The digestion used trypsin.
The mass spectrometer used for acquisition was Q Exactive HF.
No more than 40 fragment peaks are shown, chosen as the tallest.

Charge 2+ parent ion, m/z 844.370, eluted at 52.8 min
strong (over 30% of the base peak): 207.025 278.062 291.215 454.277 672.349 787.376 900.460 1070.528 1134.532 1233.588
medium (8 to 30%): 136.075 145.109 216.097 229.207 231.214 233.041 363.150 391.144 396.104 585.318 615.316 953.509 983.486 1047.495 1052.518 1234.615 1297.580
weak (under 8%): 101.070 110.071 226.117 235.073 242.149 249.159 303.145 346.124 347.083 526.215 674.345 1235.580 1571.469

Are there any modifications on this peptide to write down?
Yes, record methylthio (MMTS) blocking on C1, oxidation on M7 and an iTRAQ 4-plex tag on K13.

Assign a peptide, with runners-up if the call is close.
C[Methylthio]GALYSM[Oxidation]LDSMYK[iTRAQ4plex], 0.99

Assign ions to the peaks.
291.215  y1
454.277  y2
585.318  y3
672.349  y4
787.376  y5
900.460  y6
1047.495  y7
1134.532  y8
1297.580  y9
207.025  b2
278.062  b3
391.144  b4
1070.528  y8-CH4SO
1233.588  y9-CH4SO
363.150  a4
235.073  internal-SM[Oxidation]
242.149  internal-GAL
136.075  imm. Y
145.109  cleaved tag

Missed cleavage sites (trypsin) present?
None.

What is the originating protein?
Alpha-amylase inhibitor 0.19 (P01085, Triticum aestivum), residues 54 to 66; number of other genes with the same peptide: 31.